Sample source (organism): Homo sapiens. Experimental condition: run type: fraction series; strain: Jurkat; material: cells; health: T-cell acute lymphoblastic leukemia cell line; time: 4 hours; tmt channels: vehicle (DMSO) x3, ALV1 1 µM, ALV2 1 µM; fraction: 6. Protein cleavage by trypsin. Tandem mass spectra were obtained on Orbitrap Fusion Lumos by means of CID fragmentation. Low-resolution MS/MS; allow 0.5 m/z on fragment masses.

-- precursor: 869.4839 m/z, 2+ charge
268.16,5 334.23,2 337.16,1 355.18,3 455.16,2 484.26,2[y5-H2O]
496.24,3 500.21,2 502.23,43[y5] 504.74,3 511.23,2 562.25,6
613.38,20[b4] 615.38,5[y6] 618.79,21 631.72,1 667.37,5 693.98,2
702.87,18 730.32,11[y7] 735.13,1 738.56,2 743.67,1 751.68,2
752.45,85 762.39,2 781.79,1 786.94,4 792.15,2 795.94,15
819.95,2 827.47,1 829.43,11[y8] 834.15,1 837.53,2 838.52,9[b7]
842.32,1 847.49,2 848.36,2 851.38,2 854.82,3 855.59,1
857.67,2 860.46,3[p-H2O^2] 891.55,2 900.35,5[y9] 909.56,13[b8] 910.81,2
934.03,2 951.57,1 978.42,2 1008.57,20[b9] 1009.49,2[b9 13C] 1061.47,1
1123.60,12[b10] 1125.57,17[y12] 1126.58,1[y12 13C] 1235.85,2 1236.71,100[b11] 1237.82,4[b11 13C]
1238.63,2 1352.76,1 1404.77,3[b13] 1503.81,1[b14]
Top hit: (tmt)-GVNLPGAAVDLPAVSE 0.99
Modifications: a TMT 6/10/11-plex tag on the N-terminus | Formula: C74[13C]4H129N18[15N]O25 | Error: +1.2 ppm | Matched intensity: 56% | Bonds covered: 8 of 15 | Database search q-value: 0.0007 | Taxon: Homo sapiens | Precursor neutral mass: 1736.953 Da | Termini: one end was not made by the enzyme